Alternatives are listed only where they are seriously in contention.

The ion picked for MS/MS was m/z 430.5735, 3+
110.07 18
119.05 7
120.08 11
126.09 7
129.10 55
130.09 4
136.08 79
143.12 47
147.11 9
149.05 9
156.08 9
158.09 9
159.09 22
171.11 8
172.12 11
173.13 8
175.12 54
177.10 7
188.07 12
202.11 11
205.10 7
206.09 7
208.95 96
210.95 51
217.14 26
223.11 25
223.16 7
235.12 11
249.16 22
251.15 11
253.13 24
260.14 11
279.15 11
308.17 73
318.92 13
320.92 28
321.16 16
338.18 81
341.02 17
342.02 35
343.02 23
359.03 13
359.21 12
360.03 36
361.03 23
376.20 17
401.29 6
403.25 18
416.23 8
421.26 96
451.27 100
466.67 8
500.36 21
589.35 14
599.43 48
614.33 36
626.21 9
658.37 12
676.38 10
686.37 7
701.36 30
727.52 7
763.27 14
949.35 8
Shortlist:
  (+42.01)-KHLPASYLYR (prob. 98%)
Mods: acetylation on the N-terminus
Elemental formula: C61H92N16O15
Theoretical neutral mass: 1288.6928 Da
Error: +4.5 ppm
Cleavages seen: 8 of 9
Residues whose order the peaks leave open: P4-A5
Labelled peaks:
- 110.07: imm(H)
- 136.08: imm(Y)
- 143.12: a1
- 158.09: y1-NH3
- 171.11: b1
- 175.12: y1
- 223.16: HL-CO internal
- 251.15: HL internal
- 308.17: b2
- 321.16: y2-NH3
- 338.18: y2
- 403.25: b3-H2O
- 421.26: b3
- 451.27: y3
- 589.35: b5
- 614.33: y4
- 658.37: b6-H2O
- 676.38: b6
- 701.36: y5

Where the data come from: The sample analysed here came from Homo sapiens. The proteins had been digested by trypsin. Which fragmentation method? HCD.